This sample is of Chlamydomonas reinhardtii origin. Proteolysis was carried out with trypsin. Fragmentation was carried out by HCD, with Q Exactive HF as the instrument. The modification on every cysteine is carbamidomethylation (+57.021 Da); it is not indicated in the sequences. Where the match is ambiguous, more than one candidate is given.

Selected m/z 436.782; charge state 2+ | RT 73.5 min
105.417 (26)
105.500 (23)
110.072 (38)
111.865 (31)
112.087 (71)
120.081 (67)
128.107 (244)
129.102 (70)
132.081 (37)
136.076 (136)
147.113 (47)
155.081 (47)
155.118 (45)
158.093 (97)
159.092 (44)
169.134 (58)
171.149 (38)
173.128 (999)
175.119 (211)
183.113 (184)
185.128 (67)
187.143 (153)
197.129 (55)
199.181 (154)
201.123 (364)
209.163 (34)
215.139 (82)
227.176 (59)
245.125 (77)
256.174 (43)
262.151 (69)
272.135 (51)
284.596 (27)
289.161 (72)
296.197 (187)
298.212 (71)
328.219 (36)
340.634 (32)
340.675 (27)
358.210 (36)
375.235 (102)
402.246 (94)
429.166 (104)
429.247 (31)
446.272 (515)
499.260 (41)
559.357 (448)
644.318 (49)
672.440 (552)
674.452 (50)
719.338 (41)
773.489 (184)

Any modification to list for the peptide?
The answer is no.

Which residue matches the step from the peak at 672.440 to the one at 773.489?
The separation is 101.049, consistent with threonine (T) at residue mass 101.048.

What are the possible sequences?
1. VTLLAISR, 0.99

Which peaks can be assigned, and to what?
112.087  Imm-R-NH3
158.093  y1-NH3
173.128  a2
175.119  y1
183.113  b2-H2O
185.128  LA internal
187.143  TL-CO internal
197.129  TL-H2O internal
199.181  LL-CO internal
201.123  b2
215.139  TL internal
227.176  LL internal
245.125  y2-NH3
262.151  y2
296.197  b3-H2O
298.212  LLA internal
358.210  y3-NH3
375.235  y3
429.247  y4-NH3
446.272  y4
559.357  y5
672.440  y6
773.489  y7

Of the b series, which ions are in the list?
b2.

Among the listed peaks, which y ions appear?
y1, y2, y3, y4, y5, y6 and y7.

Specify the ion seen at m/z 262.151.
The peak at m/z 262.151 comes from y2, that is, the last 2 residues (SR), charge 1+.